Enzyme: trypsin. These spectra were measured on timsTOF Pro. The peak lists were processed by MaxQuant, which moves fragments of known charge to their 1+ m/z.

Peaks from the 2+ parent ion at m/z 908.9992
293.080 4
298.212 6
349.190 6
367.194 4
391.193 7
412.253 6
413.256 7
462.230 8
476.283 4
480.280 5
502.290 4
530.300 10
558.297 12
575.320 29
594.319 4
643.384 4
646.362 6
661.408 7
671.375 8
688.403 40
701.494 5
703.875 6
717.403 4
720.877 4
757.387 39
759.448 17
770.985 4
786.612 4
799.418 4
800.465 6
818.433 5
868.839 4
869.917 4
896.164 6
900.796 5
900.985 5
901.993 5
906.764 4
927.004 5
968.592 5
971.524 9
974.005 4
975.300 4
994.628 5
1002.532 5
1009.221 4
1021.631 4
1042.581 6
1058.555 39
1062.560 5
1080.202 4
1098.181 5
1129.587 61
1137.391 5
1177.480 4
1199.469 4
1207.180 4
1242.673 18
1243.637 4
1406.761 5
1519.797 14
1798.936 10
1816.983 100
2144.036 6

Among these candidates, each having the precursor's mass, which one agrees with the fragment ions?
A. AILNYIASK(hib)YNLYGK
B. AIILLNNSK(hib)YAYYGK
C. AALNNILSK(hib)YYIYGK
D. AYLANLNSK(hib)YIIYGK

AILNYIASK(hib)YNLYGK (A). In terms of matched b and y ions, the counts are 14 for A, 3 for B, 2 for C and 3 for D.

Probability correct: 90%
Assigned peaks: 298.21 = b3+ | 349.19 = y3-H2O+ | 367.19 = y3+ | 412.25 = b4+ | 480.28 = y4+ | 558.30 = b5-NH3+ | 575.32 = b5+ | 594.32 = y5+ | 671.38 = b6-NH3+ | 688.40 = b6+ | 757.39 = y6+ | 759.45 = b7+ | 971.52 = y7+ | 1042.58 = b9-H2O+ | 1058.56 = y8+ | 1129.59 = y9+ | 1242.67 = y10+ | 1519.80 = y12+ | 1816.98 = parent+